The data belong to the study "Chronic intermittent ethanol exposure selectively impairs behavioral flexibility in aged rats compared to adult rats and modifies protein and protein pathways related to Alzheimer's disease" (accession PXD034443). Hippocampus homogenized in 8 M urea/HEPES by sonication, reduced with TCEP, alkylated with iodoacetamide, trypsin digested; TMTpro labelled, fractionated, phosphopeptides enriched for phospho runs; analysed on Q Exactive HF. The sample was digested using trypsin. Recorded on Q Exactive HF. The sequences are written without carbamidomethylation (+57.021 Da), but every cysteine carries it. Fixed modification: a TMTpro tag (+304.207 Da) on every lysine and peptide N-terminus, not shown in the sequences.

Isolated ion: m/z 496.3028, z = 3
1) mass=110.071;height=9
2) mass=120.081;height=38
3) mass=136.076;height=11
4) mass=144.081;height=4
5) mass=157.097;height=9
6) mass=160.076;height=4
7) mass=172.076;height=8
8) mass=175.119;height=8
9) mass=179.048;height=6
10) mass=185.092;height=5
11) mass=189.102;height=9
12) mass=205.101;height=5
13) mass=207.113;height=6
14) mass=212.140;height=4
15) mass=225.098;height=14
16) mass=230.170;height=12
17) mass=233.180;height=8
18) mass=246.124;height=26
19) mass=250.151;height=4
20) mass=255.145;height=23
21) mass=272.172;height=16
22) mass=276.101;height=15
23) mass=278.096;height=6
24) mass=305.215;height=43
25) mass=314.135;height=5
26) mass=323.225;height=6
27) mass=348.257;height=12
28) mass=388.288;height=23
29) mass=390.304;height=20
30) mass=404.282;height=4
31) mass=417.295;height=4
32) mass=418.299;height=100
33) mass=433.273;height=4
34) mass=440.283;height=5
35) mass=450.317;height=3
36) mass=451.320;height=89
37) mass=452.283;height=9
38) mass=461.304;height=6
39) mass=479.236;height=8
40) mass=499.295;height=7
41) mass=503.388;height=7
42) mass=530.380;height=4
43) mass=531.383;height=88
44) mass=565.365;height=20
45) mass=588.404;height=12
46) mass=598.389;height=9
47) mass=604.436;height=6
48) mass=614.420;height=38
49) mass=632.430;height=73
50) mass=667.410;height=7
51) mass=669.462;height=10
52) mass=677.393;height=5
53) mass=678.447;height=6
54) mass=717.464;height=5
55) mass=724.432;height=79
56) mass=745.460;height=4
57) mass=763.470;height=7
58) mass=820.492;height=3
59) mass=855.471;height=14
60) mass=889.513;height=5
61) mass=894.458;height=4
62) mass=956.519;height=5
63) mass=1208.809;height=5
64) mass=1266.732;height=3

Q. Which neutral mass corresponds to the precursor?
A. (m/z − 1.00728) × 3 = 1485.887 Da.

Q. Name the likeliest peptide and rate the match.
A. LLTMGS(-18.01)FK [fairly confident]

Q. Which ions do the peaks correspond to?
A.
* 451.32 = y(1)
* 598.39 = y(2)
* 667.41 = y(3)
* 724.43 = y(4)
* 855.47 = y(5)
* 956.52 = y(6)
* 418.30 = b(1)
* 531.38 = b(2)
* 632.43 = b(3)
* 763.47 = b(4)
* 820.49 = b(5)
* 889.51 = b(6)
* 614.42 = b(3)-H2O
* 745.46 = b(4)-H2O
* 390.30 = a(1)
* 503.39 = a(2)
* 604.44 = a(3)
* 120.08 = immonium F
* 305.22 = cleaved tag

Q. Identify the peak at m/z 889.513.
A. m/z 889.513 represents b(6), namely the first 6 residues (LLTMGS), charge 1+.